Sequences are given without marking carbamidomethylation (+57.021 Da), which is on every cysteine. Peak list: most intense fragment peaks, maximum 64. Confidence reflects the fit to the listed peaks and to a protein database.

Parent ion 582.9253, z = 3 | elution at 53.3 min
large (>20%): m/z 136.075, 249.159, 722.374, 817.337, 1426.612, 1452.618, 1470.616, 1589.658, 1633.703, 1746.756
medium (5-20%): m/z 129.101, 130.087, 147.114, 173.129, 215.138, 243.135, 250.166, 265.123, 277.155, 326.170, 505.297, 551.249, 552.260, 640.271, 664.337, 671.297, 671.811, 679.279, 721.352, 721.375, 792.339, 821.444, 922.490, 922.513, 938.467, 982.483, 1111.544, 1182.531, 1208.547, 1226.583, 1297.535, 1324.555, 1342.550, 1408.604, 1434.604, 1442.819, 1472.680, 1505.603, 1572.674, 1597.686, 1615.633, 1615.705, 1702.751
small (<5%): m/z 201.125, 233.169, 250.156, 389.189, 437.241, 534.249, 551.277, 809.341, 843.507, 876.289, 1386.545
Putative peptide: LYEDDETPGALSGLTK with a calcium ion in place of two protons (+37.947 Da); the site is not settled (good)
Organism: Pan troglodytes | Observed mass: 1745.754 Da
Ions assigned:
y1: 147.114
y5: 505.297
y9: 843.507
y11: 1111.544
y13++: 671.297
y14: 1470.616
y15: 1633.703
y15++: 817.337
b2: 277.155
b13: 1386.545
y1-NH3: 130.087
y4-NH3++: 201.125
y12-H2O: 1208.547
y13-NH3: 1324.555
y14-H2O: 1452.618
y15-H2O: 1615.705
a2: 249.159
internal-LT: 215.138
immonium Y: 136.075

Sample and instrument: The study's record names Pan troglodytes and Pongo pygmaeus. The sample: material: sperm cells. The digesting enzyme was trypsin. Run on Orbitrap Fusion.